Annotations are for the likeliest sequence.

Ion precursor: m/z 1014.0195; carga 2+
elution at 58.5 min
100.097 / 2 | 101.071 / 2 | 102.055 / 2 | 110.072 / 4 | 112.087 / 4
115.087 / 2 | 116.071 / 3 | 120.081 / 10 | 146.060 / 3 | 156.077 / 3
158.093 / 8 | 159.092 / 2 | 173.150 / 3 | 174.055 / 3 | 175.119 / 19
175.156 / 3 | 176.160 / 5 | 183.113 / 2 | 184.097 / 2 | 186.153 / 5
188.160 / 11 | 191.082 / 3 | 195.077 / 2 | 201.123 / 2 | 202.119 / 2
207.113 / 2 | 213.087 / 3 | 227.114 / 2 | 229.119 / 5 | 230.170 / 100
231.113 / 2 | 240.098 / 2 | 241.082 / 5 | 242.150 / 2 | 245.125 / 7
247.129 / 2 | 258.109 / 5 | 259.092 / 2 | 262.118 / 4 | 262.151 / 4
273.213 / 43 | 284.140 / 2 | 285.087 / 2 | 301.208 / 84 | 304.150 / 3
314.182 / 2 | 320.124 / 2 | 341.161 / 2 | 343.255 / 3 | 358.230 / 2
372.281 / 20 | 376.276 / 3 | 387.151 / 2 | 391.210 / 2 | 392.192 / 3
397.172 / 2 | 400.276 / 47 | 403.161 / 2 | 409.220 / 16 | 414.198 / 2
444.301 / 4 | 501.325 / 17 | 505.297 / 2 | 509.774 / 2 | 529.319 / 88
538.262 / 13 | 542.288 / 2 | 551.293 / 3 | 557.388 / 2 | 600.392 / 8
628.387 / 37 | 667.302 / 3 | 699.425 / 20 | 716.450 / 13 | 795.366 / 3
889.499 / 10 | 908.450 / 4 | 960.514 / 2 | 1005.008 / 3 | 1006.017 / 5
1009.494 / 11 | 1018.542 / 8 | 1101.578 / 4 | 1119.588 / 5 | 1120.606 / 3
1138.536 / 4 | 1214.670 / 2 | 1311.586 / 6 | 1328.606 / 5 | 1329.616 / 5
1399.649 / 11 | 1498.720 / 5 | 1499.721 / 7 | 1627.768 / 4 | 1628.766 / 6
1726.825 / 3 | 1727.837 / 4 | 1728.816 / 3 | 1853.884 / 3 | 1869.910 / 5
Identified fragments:
m/z 175.119: y1 +R
m/z 262.151: y2 +S
m/z 409.220: y3 +F
m/z 538.262: y4 +E
m/z 667.302: y5 +E
m/z 795.366: y6 +Q
m/z 908.450: y7 +L
m/z 1009.494: y8 +T
m/z 1138.536: y9 +E
m/z 1328.606: y10 +W(kyn)
m/z 1399.649: y11 +A
m/z 1498.720: y12 +V
m/z 1627.768: y13 +E
m/z 1726.825: y14 +V
m/z 301.208: b1 +(tmt)-A
m/z 400.276: b2 +V
m/z 529.319: b3 +E
m/z 628.387: b4 +V
m/z 699.425: b5 +A
m/z 889.499: b6 +W(kyn)
m/z 1018.542: b7 +E
m/z 1119.588: b8 +T
m/z 158.093: y1-NH3
m/z 245.125: y2-NH3
m/z 391.210: y3-H2O
m/z 392.192: y3-NH3
m/z 1311.586: y10-NH3
m/z 1101.578: b8-H2O
m/z 1214.670: b9-H2O
m/z 273.213: a1
m/z 372.281: a2
m/z 501.325: a3
m/z 600.392: a4
m/z 1005.008: prec-H2O^2
m/z 201.123: internal-VE-CO
m/z 229.119: internal-VE
m/z 240.098: internal-QE-H2O
m/z 241.082: internal-EE-H2O
m/z 242.150: internal-LQ
m/z 258.109: internal-QE
m/z 259.092: internal-EE
m/z 262.118: internal-AW(kyn)
m/z 320.124: internal-W(kyn)E
m/z 387.151: internal-QEE
m/z 101.071: imm Q
m/z 102.055: imm E
m/z 112.087: imm R-NH3
m/z 120.081: imm F
m/z 159.092: imm W
m/z 230.170: cleaved tag
m/z 1329.616: y10 iso1
m/z 1499.721: y12 iso1
m/z 1628.766: y13 iso1
m/z 1727.837: y14 iso1
Matches:
#1 (tmt)-AVEVAW(kyn)ETLQEEFSR (confidence 90%)
PTMs: a TMT 6/10/11-plex tag on the N-terminus and oxidation to kynurenine on W6
Calculated mass: 2026.0210 Da
Precursor error: +1.7 ppm
Bond coverage: 14 of 14
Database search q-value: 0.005
Measured neutral mass: 2026.024 Da
Stretches of unproven order: none

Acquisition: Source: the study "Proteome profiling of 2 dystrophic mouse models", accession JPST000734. Species sampled: Mus musculus. Conditions of this sample: strain: C57BL/6 background; material: tibialis anterior muscle; health: mixed: healthy and Duchenne muscular dystrophy models; time: 16 weeks of age; multiplexed genotypes: wild type, mdx, mdx52 (3 mice each); fraction: IEF fraction 25. Digestion protease: trypsin. MS2 spectra: HCD, acquired on Q Exactive.